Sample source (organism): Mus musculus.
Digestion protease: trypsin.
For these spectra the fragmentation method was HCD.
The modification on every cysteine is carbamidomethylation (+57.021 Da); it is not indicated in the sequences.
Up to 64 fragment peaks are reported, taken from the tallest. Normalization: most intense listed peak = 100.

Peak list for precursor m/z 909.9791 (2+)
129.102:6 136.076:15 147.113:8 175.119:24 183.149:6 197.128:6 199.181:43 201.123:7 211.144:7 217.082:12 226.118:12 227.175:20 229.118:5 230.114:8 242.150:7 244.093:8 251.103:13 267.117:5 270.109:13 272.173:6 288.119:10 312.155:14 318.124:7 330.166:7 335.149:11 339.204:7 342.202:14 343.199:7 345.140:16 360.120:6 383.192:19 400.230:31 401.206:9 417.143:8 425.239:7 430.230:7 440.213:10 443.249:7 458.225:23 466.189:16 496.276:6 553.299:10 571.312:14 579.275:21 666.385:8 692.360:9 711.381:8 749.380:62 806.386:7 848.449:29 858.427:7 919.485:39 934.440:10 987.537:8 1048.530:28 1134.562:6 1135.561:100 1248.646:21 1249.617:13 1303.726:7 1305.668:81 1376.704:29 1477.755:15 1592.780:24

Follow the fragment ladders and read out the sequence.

The neutral mass of the precursor (m/z 909.9791, 2+) is 1817.944 Da.

Reading the y ions from the C-terminus, with water plus a proton (19.018) as the start:
y1 175.119: +156.101 = R
y2 335.149: +160.030 = C(+57.02)
y3 466.189: +131.040 = M
y4 579.275: +113.086 = L/I
y5 692.360: +113.085 = L/I
y6 749.380: +57.020 = G
y7 848.449: +99.069 = V
y8 919.485: +71.036 = A
y9 1048.530: +129.045 = E
y10 1135.561: +87.031 = S
y11 1248.646: +113.085 = L/I
y12 1305.668: +57.022 = G
y13 1376.704: +71.036 = A
y14 1477.755: +101.051 = T
y15 1592.780: +115.025 = D
Last y -> MH+ (whole peptide): 226.17 = tentatively L/I + L/I

b series | from N-terminus | start H+ (1.007):
b2 227.175: +226.168 = tentatively L/I + L/I
b3 342.202: +115.027 = D
b4 443.249: +101.047 = T
b 571.312: +128.063 = maybe Q, or A + G; order not shown

Combined: [gap 226.168]DTAGLSEAVGLLMCR. These steps give only the mass of each gap. Each L may be isoleucine.

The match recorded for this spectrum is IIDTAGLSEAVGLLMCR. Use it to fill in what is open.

226.168 Da is II, whose residues add up to 226.168.
Peptide mass: 1817.938 Da (calculated).

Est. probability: 99%
Explained peaks:
175.12	y1
335.15	y2
466.19	y3
579.28	y4
692.36	y5
749.38	y6
848.45	y7
919.49	y8
1048.53	y9
1135.56	y10
1248.65	y11
1305.67	y12
1376.70	y13
1477.76	y14
1592.78	y15
227.18	b2
342.20	b3
443.25	b4
571.31	b6
318.12	y2-NH3
425.24	b4-H2O
496.28	b5-H2O
553.30	b6-H2O
666.39	b7-H2O
199.18	a2
201.12	LS internal
217.08	DT internal
229.12	ID internal
230.11	TAG internal
242.15	AGL internal
270.11	DTA-H2O internal
288.12	DTA internal
312.16	IDT-H2O internal
330.17	IDT internal
343.20	TAGL internal
345.14	DTAG internal
401.21	IDTA internal